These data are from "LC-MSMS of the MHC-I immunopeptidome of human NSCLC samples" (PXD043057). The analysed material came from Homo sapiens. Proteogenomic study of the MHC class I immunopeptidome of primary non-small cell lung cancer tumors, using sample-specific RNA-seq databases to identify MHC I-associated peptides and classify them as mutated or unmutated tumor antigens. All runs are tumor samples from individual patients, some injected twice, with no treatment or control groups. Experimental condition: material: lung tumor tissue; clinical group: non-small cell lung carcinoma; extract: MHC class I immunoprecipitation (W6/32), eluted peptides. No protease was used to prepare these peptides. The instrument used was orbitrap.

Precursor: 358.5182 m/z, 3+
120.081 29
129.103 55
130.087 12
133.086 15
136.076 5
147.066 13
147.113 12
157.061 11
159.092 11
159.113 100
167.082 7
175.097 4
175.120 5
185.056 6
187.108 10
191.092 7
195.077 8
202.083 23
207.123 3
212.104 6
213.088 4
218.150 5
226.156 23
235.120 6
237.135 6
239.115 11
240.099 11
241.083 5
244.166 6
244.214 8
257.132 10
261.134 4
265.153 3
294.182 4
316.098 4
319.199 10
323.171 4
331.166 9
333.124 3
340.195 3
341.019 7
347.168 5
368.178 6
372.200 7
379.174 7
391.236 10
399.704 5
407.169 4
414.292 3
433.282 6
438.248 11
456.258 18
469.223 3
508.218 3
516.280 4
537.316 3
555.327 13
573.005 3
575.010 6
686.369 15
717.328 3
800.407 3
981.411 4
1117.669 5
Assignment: SVSNMVHTAK [high]
Modified residues: none | Molecular formula: C44H76N14O15S | Matched intensity: 44% | Backbone bonds with an ion: 8 of 9 | Precursor neutral mass: 1072.533 Da
Explained peaks: 129.103 (y1-H2O), 130.087 (y1-NH3), 147.113 (y1), 159.113 (a2), 187.108 (b2), 218.150 (y2), 319.199 (y3), 333.124 (internal SNM), 368.178 (internal MVH), 438.248 (y4-H2O), 456.258 (y4), 469.223 (internal MVHT), 537.316 (y5-H2O), 555.327 (y5), 686.369 (y6), 800.407 (y7)